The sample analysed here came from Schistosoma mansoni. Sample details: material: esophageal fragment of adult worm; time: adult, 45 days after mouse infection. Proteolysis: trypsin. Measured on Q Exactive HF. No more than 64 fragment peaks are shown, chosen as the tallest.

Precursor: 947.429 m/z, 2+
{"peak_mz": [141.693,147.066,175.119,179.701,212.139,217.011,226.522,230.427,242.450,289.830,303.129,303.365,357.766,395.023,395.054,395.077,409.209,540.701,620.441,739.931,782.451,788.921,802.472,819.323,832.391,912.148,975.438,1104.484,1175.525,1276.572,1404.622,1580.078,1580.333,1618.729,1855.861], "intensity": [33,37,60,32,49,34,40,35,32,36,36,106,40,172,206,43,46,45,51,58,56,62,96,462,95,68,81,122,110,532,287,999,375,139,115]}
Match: M(+15.99)KDVQTAEDAQTAANER
Posterior probability: 0.90
Competing matches: none
Mods: oxidation on M1; Calculated mass: 1892.8534 Da; Matched intensity: 29%; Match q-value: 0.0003; Order not fixed by the main ion series: M1-K2, D3-V4, D9-E16
Explained peaks:
- 1276.572: y12
- 1404.622: y13
- 1618.729: y15
- 1104.484: y10
- 1175.525: y11
- 975.438: y9
- 175.119: y1
- 212.139: b2-CH4SO